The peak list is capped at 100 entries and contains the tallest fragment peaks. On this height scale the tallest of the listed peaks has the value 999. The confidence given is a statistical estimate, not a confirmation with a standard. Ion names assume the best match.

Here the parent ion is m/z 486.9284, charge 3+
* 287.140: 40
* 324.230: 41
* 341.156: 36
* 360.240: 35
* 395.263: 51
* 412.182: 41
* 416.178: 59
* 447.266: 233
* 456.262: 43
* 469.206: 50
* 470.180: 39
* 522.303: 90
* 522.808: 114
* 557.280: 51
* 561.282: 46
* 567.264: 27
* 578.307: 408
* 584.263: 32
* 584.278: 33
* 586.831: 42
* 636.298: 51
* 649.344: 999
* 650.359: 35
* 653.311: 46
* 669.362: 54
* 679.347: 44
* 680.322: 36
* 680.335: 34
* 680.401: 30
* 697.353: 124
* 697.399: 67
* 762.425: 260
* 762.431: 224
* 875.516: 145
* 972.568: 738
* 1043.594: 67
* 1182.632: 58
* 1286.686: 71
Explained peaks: 360.240 is y2, 447.266 is y3, 578.307 is y4, 649.344 is y5, 762.431 is y6, 875.516 is y7, 972.568 is y8, 1043.594 is y9, 522.303 is y9^2, 586.831 is y10^2, 1286.686 is y11, 287.140 is b3, 416.178 is b4, 584.263 is b6, 697.353 is b7, 561.282 is y4-17, 469.206 is b5-18, 470.180 is b5-17, 679.347 is b7-18, 680.322 is b7-17, 669.362 is a7, 324.230 is int(PLL), 395.263 is int(APLL), 412.182 is int(NEAP), 522.808 is y9^2 13C
Candidate: TANEAPLLAMSK[Carbamidomethyl]R (0.75)

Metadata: For digestion, trypsin was used. Instrument of acquisition: timsTOF HT.